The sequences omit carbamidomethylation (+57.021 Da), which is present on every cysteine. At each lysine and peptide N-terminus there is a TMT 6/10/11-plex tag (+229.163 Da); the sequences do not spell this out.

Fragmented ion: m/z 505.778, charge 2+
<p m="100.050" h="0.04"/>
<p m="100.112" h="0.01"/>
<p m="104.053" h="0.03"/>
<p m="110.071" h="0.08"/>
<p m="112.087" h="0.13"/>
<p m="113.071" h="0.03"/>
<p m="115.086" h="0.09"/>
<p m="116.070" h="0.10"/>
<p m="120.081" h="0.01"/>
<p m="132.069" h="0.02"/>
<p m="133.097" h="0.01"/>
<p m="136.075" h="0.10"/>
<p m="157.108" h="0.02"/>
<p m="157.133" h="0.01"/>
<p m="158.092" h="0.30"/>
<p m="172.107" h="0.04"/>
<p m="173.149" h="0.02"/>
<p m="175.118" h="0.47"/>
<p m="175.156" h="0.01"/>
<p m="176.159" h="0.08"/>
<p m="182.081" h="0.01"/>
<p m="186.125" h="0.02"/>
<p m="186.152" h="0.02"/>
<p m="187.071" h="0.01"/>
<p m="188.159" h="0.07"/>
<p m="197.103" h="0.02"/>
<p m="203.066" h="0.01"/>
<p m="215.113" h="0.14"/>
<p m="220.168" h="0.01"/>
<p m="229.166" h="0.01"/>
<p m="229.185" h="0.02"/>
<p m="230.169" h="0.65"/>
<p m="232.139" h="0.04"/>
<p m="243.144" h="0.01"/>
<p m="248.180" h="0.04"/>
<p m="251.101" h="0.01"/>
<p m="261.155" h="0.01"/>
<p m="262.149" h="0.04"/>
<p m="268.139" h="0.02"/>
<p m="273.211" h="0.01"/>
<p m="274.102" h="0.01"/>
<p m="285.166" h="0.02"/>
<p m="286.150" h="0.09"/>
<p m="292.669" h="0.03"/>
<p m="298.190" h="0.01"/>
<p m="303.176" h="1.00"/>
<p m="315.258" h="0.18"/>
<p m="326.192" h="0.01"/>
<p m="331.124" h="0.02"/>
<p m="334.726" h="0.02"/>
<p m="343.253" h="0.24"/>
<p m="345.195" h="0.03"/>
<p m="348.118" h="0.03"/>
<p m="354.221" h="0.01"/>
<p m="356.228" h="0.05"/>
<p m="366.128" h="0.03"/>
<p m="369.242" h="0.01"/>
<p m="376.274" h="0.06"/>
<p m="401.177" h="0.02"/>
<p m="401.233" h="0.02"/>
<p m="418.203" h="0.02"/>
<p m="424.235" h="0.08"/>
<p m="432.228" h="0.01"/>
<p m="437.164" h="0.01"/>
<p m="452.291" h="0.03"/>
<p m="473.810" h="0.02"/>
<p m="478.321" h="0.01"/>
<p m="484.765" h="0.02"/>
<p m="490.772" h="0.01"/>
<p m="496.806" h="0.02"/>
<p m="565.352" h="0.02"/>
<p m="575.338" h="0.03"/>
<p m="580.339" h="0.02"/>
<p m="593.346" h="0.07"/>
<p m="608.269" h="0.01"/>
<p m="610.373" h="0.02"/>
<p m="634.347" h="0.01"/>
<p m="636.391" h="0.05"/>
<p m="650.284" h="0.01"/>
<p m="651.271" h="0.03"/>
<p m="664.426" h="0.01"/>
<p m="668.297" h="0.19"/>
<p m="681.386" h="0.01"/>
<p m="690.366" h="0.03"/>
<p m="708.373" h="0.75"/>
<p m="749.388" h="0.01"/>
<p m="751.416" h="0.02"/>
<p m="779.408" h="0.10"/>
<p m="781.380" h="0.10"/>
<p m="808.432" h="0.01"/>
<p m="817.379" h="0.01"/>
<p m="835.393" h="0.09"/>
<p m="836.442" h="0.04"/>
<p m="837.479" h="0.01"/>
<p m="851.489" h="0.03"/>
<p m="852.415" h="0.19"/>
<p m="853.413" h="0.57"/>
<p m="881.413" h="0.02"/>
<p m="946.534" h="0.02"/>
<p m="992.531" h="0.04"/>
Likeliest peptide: IYSDAGR 95%
PTMs: only the fixed ones
Elemental formula: C41[13C]4H72N11[15N]O14
Theoretical neutral mass: 1009.5395 Da
Matched intensity: 64%
Bonds covered: 5 of 6
Source protein: DNA-directed RNA polymerase subunit beta (NEMVEDRAFT_v1g189883, A7SHD8)
Position in protein: 618-624
Taxon: Nematostella vectensis
Neutral mass: 1009.541 Da
Annotated peaks:
  175.118 y1
  232.139 y2
  303.176 y3
  418.203 y4
  668.297 y6
  343.253 b1
  593.346 b3
  708.373 b4
  779.408 b5
  157.108 y1-H2O
  158.092 y1-NH3
  215.113 y2-NH3
  285.166 y3-H2O
  286.150 y3-NH3
  401.177 y4-NH3
  650.284 y6-H2O
  651.271 y6-NH3
  575.338 b3-H2O
  690.366 b4-H2O
  315.258 a1
  478.321 a2
  565.352 a3
  751.416 a5
  187.071 int DA
  203.066 int SD
  251.101 int YS
  274.102 int SDA
  331.124 int SDAG
  348.118 int YSD-H2O
  366.128 int YSD
  437.164 int YSDA
  112.087 imm(R-NH3)
  136.075 imm(Y)
  230.169 whole tag

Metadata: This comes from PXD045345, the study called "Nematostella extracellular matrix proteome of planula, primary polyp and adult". Origin (species): Nematostella vectensis. Sample conditions: material: decellularized mesoglea (extracellular matrix). The peptides come from proteins digested with trypsin. These spectra were measured on Q Exactive.